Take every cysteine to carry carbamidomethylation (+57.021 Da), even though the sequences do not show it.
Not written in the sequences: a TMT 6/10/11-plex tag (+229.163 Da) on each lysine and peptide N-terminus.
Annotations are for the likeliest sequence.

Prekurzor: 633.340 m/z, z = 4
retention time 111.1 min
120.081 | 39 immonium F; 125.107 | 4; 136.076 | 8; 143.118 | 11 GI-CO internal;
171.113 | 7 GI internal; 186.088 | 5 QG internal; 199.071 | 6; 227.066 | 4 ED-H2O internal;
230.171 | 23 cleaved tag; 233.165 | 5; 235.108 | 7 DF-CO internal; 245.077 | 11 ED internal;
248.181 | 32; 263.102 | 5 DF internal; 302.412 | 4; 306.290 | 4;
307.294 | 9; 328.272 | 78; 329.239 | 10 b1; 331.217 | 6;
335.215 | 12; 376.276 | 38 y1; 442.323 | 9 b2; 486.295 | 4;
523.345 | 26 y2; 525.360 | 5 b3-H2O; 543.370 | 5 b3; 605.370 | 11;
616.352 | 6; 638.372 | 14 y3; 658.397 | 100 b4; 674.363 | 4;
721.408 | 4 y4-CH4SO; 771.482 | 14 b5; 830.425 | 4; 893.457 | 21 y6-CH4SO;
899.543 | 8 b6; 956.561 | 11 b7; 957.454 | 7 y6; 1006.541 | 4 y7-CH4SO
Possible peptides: {"VLTDIQGIEDFLGDM[+15.9949]DFK": "very likely"}
Modifications: oxidation on M15 | Elemental formula: C108[13C]8H182N22[15N]2O36S | Share of listed intensity explained: 66% | Bonds covered: 11 of 17

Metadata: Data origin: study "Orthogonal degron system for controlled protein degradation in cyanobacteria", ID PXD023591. The sample comes from Synechococcus elongatus PCC 7942 = FACHB-805. Acetone precipitation, TFE-assisted reduction/alkylation, trypsin/LysC digestion, C18 StageTip cleanup, TMT labelling and pooling; nanoLC C18 125-min gradient on Q Exactive HF-X, top-15 HCD DDA. Experimental condition: strain: PCC 7942; method: TMT labelling, nanoLC-MS/MS Q Exactive HF-X, HCD DDA; mixed conditions: uninduced, 2 h induced, 4 h induced degron system (3 replicates each). Enzyme: trypsin.